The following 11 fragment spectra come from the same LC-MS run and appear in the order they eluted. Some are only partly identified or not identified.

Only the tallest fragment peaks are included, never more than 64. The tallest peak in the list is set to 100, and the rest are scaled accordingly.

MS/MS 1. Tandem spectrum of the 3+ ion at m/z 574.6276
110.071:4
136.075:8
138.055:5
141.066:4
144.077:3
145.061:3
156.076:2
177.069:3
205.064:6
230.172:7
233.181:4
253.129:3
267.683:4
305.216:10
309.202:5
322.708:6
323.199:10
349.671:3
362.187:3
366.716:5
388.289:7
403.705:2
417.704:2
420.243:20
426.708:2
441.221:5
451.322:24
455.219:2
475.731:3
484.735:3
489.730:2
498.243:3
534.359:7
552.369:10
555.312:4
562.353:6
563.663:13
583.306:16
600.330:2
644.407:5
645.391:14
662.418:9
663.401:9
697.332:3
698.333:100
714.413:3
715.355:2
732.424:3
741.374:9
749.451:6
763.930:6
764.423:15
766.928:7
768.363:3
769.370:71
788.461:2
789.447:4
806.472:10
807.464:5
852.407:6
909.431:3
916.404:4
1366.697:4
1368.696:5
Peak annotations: y1 (451.322); y2 (534.359); y2^2 (267.683); y3 (662.418); y4 (749.451); y5 (806.472); b1 (420.243); b2 (583.306); b3 (698.333); b4 (769.370); b5 (916.404); y3-H2O (644.407); y3-NH3 (645.391); y3-H2O^2 (322.708); y3-NH3^2 (323.199); y4-NH3 (732.424); y4-NH3^2 (366.716); y5-H2O (788.461); y5-NH3 (789.447); b5-CH4SO (852.407); b6-CH4SO (909.431); a2 (555.312); a4 (741.374); internal GS (145.061); internal M[Oxidation]G-CO (177.069); internal M[Oxidation]G (205.064); imm. Y (136.075); whole tag (305.216)
ID: [TMTpro]-DYDAM[Oxidation]GSQT[Dehydrated]K[TMTpro] (moderate)

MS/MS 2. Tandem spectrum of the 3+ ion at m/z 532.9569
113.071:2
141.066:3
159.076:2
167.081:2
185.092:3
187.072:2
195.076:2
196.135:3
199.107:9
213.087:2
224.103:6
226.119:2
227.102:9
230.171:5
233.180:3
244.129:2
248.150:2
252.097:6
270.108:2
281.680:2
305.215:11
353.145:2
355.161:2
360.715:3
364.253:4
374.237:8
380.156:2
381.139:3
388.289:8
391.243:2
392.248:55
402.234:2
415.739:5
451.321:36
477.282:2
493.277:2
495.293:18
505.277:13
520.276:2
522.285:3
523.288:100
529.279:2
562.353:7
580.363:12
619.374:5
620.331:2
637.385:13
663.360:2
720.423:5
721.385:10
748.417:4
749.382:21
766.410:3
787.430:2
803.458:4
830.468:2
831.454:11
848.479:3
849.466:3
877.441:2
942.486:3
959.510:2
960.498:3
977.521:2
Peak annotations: nothing assigned
ID: not identified

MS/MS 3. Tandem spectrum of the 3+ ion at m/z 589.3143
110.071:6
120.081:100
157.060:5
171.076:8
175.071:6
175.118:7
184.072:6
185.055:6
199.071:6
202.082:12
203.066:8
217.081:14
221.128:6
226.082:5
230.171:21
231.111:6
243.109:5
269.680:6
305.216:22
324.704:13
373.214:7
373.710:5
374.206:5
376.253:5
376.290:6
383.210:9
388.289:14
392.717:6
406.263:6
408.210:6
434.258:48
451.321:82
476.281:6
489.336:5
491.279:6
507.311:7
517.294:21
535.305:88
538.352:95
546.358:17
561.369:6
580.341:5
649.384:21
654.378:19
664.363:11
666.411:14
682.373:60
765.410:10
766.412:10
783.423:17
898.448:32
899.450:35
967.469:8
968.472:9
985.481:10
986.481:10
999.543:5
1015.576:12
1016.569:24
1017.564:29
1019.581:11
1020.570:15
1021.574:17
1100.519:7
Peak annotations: y1 (451.321); y2 (538.352); y2^2 (269.680); y3 (666.411); b1 (434.258); b2 (535.305); b3 (682.373); b4 (783.423); b5 (898.448); b6 (985.481); y3-NH3 (649.384); y3-H2O^2 (324.704); b2-H2O (517.294); b3-H2O (664.363); b4-H2O (765.410); b6-H2O (967.469); a1 (406.263); a2 (507.311); a3 (654.378); internal DS-CO (175.071); internal SN-H2O (184.072); internal DS-H2O (185.055); internal TD-H2O (199.071); internal SN (202.082); internal DS (203.066); internal TD (217.081); internal NQ (243.109); imm. F (120.081); whole tag (305.216); b4-H2O iso1 (766.412); b5 iso1 (899.450); b6-H2O iso1 (968.472); b6 iso1 (986.481)
ID: [TMTpro]-ETFTDSNQSK[TMTpro] selected as M+1 (very strong)

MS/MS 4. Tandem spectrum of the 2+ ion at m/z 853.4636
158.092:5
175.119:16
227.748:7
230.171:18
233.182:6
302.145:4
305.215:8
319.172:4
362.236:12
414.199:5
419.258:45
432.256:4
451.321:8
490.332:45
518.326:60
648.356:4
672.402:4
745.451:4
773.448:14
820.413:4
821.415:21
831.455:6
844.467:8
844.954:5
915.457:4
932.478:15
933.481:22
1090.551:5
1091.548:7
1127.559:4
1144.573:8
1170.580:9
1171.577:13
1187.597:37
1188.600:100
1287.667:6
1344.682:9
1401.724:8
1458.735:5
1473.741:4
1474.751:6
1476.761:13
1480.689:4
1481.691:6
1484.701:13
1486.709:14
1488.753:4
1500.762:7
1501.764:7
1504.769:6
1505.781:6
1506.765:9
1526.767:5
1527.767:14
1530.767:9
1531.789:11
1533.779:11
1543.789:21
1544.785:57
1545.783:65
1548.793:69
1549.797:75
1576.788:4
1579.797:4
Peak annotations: y1 (175.119); y3 (319.172); y4 (432.256); y9 (932.478); y11 (1090.551); y12 (1187.597); b1 (362.236); b2 (419.258); b3 (518.326); b5 (672.402); b6 (773.448); y1-NH3 (158.092); y3-NH3 (302.145); y9-NH3 (915.457); y12-NH3 (1170.580); a3 (490.332); a6 (745.451); internal PSTQ (414.199); whole tag (305.215); y9 iso1 (933.481); y11 iso1 (1091.548); y12-NH3 iso1 (1171.577); y12 iso1 (1188.600)
ID: [TMTpro]-GGVPGTPSTQSLGSR selected as M+1 (very strong)

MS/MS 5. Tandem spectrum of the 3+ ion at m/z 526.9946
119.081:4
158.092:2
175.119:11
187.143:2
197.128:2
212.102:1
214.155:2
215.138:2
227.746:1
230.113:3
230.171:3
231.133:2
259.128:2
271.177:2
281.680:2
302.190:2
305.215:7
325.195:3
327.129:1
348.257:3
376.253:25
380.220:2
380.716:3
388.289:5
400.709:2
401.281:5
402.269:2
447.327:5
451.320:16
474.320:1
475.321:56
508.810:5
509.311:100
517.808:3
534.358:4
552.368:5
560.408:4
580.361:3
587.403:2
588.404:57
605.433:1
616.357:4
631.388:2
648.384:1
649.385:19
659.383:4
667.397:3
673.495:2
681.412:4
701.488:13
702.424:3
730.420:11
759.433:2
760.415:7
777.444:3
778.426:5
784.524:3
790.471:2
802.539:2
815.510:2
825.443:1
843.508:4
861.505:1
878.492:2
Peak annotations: y1 (451.320); y2 (552.368); y3 (649.385); y3^2 (325.195); y4 (777.444); y5 (878.492); b1 (376.253); b2 (475.321); b3 (588.404); b4 (701.488); b5 (802.539); y2-H2O (534.358); y4-H2O (759.433); y4-NH3 (760.415); y4-H2O^2 (380.220); y4-NH3^2 (380.716); b5-H2O (784.524); a1 (348.257); a2 (447.327); a3 (560.408); a4 (673.495); internal LT-CO (187.143); internal LT-H2O (197.128); internal TQ-H2O (212.102); internal LT (215.138); internal TQ (230.113); internal TQD[Dehydrated] (327.129); whole tag (305.215)
ID: [TMTpro]-AVLLTQD[Dehydrated]TK[TMTpro] (moderate); or [TMTpro]-AVLLTQDT[Dehydrated]K[TMTpro] (very weak)
Localization is not certain.

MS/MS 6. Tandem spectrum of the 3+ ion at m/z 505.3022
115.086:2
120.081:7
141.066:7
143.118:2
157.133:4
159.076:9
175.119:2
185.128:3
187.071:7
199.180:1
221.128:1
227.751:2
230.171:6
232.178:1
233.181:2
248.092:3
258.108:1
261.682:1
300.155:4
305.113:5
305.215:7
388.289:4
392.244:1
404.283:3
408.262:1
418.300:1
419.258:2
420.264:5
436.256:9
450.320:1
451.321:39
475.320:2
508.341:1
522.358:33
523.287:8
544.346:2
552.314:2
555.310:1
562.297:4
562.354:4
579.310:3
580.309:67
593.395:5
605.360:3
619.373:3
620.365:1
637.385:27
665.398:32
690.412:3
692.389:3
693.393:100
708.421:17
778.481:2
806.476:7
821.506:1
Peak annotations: y1 (451.321); y2 (522.358); y2^2 (261.682); y3 (637.385); y4 (708.421); y5 (821.506); b1 (436.256); b2 (523.287); b3 (580.309); b4 (693.393); b5 (806.476); y3-H2O (619.373); y4-H2O (690.412); b3-H2O (562.297); a1 (408.262); a3 (552.314); a4 (665.398); a5 (778.481); internal IA-CO (157.133); internal AD-CO (159.076); internal IA (185.128); internal AD (187.071); internal ADA (258.108); internal IAD (300.155); whole tag (305.215)
ID: [TMTpro]-MSGLIADAK[TMTpro] (very strong)

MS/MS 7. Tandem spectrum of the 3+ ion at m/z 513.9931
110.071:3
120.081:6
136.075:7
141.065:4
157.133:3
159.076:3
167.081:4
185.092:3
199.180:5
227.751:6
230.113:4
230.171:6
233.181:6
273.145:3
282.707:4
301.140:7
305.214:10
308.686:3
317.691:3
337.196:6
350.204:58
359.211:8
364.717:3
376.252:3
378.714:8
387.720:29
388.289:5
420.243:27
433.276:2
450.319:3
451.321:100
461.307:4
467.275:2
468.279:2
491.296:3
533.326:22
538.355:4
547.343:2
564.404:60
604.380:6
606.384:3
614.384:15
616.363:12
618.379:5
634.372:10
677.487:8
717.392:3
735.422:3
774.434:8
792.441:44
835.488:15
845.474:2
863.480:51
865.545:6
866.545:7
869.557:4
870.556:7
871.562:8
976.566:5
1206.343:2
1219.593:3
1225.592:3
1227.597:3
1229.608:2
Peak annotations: y1 (451.321); y2 (564.404); y2^2 (282.707); y3 (677.487); b1 (420.243); b2 (533.326); b3 (634.372); b4 (735.422); b5 (792.441); b6 (863.480); b7 (976.566); b3-H2O (616.363); b5-H2O (774.434); b6-H2O (845.474); a3 (606.384); a6 (835.488); internal TG-H2O (141.065); internal TG (159.076); internal TGA (230.113); whole tag (305.214)
ID: [TMTpro]-DLTTGALLK[TMTpro] (very strong)

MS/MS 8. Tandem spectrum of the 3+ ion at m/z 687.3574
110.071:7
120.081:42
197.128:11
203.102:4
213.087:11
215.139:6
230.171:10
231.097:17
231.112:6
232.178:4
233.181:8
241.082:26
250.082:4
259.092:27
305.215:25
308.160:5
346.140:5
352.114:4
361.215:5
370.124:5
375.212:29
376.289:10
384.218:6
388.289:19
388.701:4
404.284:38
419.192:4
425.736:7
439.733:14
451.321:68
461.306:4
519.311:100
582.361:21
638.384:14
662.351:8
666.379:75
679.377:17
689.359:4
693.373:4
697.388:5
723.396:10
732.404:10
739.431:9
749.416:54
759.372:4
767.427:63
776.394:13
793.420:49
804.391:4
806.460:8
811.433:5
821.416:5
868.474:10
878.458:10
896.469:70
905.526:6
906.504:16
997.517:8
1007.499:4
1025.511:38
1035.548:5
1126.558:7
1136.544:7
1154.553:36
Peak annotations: y1 (451.321); y2 (582.361); y3 (679.377); y4 (793.420); y5 (906.504); y6 (1035.548); b1 (404.284); b2 (519.311); b3 (666.379); b4 (767.427); b5 (896.469); b6 (1025.511); b7 (1154.553); y3-NH3 (662.351); y4-NH3 (776.394); y4-NH3^2 (388.701); b4-H2O (749.416); b5-H2O (878.458); b6-H2O (1007.499); b7-H2O (1136.544); a1 (376.289); a3 (638.384); a4 (739.431); a5 (868.474); a6 (997.517); a7 (1126.558); internal TE-CO (203.102); internal TE-H2O (213.087); internal TE (231.097); internal EE-H2O (241.082); internal EE (259.092); imm. F (120.081); whole tag (305.215)
ID: [TMTpro]-VDFTEEEINN[Ammonia-loss]MK[TMTpro] (moderate)

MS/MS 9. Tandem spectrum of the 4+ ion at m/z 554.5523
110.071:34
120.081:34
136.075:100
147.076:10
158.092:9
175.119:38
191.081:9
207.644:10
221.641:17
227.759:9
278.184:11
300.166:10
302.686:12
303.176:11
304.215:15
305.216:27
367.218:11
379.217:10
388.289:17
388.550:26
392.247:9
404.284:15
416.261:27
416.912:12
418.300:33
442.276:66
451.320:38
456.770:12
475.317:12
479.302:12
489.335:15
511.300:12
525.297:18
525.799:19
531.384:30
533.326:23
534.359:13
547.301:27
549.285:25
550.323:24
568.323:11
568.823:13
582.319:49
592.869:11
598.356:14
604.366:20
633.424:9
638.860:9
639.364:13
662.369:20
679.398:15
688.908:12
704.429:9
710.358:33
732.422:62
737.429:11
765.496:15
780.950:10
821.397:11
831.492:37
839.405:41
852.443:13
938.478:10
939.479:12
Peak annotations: y1 (175.119); y2 (303.176); y3 (416.261); y4 (547.301); y5 (710.358); y6 (839.405); y7 (938.478); b1 (418.300); b2 (531.384); b4 (765.496); b5^2 (456.770); b6^2 (525.297); b7^2 (582.319); b7^3 (388.550); b8^2 (638.860); y1-NH3 (158.092); y6-H2O (821.397); b9-H2O^2 (679.398); imm. H (110.071); imm. Y (136.075); whole tag (305.216); b6^2 iso1 (525.799); b8^2 iso1 (639.364); y7 iso1 (939.479)
ID: [TMTpro]-LLPHM[Oxidation]HNIVEYMLQR selected as M+1 (very strong)

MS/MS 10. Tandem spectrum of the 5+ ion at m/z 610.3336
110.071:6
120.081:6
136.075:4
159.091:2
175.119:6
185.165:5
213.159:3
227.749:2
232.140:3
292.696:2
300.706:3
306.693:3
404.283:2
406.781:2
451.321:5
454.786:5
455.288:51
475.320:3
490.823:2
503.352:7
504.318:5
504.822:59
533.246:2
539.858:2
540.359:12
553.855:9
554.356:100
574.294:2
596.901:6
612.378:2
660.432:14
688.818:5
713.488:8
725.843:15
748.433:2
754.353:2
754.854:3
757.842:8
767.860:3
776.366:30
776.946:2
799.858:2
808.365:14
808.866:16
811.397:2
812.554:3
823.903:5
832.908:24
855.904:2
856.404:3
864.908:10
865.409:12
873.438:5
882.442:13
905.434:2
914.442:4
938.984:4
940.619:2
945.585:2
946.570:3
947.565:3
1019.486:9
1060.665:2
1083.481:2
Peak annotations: y1 (175.119); y10 (1083.481); y13^2 (757.842); y14^2 (808.365); y15^2 (864.908); y16^2 (914.442); b3^2 (455.288); b4^2 (504.822); b5^2 (554.356); b7^2 (660.432); y5-CH4SO (574.294); y8-CH4SO (865.409); y10-CH4SO (1019.486); y10-H2O^2 (533.246); y13-CH4SO^2 (725.843); y14-CH4SO^2 (776.366); y14-NH3^2 (799.858); y15-CH4SO^2 (832.908); y15-H2O^2 (855.904); y15-NH3^2 (856.404); y16-CH4SO^2 (882.442); y16-H2O^2 (905.434); internal VI-CO (185.165); internal VI (213.159); imm. F (120.081); imm. W (159.091); y14^2 iso1 (808.866)
ID: [TMTpro]-K[TMTpro]GDVVIVLTGW[Dioxidation]RPGSGFTNTM[Oxidation]R (very weak); or [TMTpro]-K[TMTpro]GDVVIVLTGW[Dioxidation]RP[Oxidation]GSGFTNTMR (very weak)
Localization is not certain.

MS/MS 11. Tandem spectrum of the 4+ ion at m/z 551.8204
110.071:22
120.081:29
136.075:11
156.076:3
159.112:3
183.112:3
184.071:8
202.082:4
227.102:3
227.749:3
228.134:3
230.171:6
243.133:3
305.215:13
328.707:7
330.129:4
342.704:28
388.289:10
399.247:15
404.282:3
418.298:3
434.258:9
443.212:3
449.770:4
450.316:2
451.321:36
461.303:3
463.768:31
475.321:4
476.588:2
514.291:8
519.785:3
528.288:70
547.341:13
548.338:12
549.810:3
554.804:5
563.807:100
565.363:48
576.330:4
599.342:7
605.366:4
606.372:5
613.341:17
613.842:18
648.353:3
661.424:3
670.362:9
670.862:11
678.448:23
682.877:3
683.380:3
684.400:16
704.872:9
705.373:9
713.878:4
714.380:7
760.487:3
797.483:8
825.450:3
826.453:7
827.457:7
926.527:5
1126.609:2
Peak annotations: y1 (451.321); y2 (565.363); y3 (678.448); b1 (434.258); b2 (547.341); b3 (684.400); b3^2 (342.704); b4 (797.483); b4^2 (399.247); b5 (926.527); b5^2 (463.768); b6^2 (528.288); b7 (1126.609); b7^2 (563.807); b8^2 (613.341); b9^2 (670.362); b10^2 (713.878); y2-NH3 (548.338); y3-NH3 (661.424); y4-NH3 (760.487); b7-H2O^2 (554.804); b10-H2O^2 (704.872); internal NS-H2O (184.071); internal NS (202.082); internal LN (228.134); internal LE (243.133); internal EEA (330.129); internal LEEA (443.212); imm. H (110.071); whole tag (305.215); b8^2 iso1 (613.842); b9^2 iso1 (670.862); b10-H2O^2 iso1 (705.373); b10^2 iso1 (714.380)
ID: [TMTpro]-ELHLEEAVNSVLNK[TMTpro] selected as M+1 (very strong)

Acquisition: Material from Homo sapiens was analysed. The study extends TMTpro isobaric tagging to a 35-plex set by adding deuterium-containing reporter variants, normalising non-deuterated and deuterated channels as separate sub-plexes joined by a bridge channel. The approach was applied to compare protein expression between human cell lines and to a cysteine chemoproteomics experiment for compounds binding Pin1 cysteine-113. The protease used was trypsin. The experiment used HCD for fragmentation.